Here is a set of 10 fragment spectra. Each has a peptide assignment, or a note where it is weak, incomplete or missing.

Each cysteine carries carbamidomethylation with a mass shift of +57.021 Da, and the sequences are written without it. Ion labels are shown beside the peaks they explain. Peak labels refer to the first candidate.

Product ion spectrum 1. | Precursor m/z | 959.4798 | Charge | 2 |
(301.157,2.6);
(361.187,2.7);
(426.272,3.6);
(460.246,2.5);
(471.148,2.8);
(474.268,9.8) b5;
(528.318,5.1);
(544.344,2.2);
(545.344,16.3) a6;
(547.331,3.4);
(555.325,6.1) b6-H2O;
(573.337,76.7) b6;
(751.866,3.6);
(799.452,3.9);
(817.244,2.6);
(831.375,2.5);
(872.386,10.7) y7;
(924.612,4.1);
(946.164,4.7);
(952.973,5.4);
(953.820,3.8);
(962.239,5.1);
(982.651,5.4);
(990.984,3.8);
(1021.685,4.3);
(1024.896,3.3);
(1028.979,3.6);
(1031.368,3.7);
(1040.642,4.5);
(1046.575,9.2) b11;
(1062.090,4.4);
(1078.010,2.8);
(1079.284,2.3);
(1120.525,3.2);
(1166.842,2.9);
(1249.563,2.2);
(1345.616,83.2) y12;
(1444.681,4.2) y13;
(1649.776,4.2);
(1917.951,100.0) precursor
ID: GVLFGVPGAFTPGCSK[+86.0368]TH (prob. 40%)

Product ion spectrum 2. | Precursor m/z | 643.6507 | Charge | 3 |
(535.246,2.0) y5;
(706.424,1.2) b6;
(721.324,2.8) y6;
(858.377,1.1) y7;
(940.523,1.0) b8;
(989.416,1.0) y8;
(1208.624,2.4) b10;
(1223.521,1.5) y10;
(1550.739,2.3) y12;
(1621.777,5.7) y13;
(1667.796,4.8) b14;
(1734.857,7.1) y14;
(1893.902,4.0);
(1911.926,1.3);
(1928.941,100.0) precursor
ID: GHLAK[+86.0368]IYAMHWGTDSR (prob. 85%)
Explained intensity: 96%
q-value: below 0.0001

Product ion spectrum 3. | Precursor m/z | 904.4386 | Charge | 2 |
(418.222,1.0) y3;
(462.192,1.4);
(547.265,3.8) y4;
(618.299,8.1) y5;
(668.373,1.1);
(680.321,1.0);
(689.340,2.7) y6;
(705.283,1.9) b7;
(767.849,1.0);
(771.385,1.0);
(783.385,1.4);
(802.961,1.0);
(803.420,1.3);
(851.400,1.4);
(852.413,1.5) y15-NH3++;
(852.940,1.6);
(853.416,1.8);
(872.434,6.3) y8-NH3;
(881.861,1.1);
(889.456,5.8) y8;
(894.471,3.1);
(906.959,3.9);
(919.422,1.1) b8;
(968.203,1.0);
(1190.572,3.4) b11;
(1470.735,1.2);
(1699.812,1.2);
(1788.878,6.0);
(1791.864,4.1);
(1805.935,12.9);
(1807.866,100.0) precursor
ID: SGVEAM[+15.9949]NK[+86.0368]SLAAEWGR (prob. 40%)

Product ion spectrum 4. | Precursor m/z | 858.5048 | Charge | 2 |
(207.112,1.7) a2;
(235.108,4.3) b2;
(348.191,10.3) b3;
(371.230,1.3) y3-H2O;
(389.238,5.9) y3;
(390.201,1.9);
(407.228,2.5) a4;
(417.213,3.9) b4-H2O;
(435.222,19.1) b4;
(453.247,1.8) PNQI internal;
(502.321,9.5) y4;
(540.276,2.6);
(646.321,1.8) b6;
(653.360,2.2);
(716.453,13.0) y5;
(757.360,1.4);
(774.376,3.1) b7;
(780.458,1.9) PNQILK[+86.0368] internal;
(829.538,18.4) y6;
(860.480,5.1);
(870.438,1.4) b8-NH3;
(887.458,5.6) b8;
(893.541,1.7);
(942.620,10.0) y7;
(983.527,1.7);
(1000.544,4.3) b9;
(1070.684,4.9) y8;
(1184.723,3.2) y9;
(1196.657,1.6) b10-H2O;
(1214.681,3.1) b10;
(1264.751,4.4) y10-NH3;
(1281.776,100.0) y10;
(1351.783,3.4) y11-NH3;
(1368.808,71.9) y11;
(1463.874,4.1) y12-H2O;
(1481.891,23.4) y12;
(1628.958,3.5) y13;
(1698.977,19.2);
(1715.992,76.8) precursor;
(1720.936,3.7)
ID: SFLSPNQILK[+86.0368]LEIK (prob. 90%)
Explained intensity: 91%
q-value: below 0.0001

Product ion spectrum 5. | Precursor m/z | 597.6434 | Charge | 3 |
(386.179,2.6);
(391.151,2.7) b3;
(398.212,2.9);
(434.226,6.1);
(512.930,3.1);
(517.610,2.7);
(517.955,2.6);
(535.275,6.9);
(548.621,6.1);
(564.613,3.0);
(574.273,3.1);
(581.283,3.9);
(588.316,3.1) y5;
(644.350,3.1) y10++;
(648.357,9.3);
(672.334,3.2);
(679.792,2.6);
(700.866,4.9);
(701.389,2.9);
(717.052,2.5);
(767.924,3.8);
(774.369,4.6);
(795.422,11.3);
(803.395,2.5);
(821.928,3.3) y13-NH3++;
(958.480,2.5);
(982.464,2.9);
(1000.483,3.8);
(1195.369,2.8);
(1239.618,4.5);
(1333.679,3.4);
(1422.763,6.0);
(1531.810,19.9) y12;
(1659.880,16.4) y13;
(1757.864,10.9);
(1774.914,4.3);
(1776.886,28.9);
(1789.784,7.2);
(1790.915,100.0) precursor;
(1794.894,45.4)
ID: MQMLKLDK[+86.0368]ENAIDR (prob. 20%) / MQMLK[+86.0368]LDKENAIDR (prob. 10%) / MQMLK[+86.0368]LDKENALDR (prob. 10%)

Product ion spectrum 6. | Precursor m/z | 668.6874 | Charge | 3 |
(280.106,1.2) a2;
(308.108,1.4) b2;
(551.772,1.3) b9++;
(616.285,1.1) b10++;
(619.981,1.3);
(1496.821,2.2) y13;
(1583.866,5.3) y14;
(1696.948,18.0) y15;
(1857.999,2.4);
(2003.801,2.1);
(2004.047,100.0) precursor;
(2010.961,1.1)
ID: FCLSAAHTK[+86.0368]EILDTALK (prob. 35%)

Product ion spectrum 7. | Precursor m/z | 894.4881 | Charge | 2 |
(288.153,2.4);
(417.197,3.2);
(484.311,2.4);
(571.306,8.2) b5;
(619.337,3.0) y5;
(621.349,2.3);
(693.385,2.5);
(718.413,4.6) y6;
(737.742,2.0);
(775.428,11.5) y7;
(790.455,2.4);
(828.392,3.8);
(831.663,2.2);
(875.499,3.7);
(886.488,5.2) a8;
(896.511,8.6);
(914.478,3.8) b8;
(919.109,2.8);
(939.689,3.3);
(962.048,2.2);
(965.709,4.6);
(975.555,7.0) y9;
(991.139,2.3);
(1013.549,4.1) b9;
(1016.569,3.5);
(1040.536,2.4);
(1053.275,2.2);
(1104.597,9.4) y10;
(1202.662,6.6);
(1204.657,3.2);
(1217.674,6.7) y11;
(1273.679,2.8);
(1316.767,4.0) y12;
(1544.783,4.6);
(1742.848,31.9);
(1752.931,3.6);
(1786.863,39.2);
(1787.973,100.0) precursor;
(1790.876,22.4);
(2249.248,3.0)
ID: AEGK[+86.0368]VLETVGVFEVPK (prob. 90%)
Explained intensity: 49%
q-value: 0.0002

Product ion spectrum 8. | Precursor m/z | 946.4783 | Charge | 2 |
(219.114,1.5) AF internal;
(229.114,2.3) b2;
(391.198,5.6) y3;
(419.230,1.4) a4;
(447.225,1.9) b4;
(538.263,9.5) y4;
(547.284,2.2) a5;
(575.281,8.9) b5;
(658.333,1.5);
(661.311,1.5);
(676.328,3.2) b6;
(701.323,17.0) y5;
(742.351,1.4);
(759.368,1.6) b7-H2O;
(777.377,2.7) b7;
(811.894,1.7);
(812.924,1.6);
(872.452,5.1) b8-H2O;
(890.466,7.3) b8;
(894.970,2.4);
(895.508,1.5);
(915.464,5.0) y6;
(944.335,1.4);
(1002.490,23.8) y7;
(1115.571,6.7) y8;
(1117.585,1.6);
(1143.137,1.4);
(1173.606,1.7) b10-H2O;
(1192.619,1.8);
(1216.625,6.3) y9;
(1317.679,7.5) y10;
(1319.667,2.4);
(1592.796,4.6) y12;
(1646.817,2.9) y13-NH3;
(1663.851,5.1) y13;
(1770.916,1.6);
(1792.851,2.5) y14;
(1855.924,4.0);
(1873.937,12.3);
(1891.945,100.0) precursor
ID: VEAFQTTISK[+86.0368]YFSER (prob. 90%)
Explained intensity: 86%
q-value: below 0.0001

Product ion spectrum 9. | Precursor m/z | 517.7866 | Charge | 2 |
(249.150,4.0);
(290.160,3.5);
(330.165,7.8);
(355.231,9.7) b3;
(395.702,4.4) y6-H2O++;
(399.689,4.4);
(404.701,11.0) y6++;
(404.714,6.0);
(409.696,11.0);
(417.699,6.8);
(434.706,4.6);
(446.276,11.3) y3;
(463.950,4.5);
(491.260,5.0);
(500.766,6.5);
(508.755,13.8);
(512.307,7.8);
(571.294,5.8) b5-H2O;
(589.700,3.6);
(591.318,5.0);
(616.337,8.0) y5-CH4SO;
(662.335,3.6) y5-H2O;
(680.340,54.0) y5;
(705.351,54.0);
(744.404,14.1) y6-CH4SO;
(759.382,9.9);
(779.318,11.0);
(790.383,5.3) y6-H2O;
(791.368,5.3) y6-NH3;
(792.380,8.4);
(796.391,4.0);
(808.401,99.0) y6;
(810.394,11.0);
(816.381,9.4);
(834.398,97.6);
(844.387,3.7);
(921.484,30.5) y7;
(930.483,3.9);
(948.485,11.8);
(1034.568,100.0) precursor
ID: IIQSM[+15.9949]GK[+86.0368]R (prob. 85%)
Explained intensity: 53%
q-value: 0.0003

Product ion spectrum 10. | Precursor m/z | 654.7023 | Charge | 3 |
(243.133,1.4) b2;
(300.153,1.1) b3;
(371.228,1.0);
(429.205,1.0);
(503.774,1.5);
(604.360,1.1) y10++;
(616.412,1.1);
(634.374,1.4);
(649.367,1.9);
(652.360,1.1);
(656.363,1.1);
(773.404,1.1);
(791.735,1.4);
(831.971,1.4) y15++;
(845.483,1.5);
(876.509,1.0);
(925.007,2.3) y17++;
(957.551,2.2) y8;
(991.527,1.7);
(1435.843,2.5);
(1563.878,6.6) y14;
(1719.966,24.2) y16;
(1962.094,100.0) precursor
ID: LEGVEGVAHIIDPK[+86.0368]AISK (prob. 30%) / LEGVEGVAHIIDPKAISK[+86.0368] (prob. 5%)
The fragments leave the site open.

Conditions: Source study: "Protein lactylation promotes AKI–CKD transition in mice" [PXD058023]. The sample was sourced from Mus musculus. The study asks whether protein lactylation drives the transition from acute kidney injury to chronic kidney disease in mice. Severe and moderate ischemic AKI models (35 or 25 min bilateral renal ischemia) were compared, and the lactylome of kidney tissue was profiled over time after injury. The sample was digested using trypsin. The instrument was timsTOF Pro. Peaks come from MaxQuant's processed lists, in which most multiply charged fragments are given as 1+.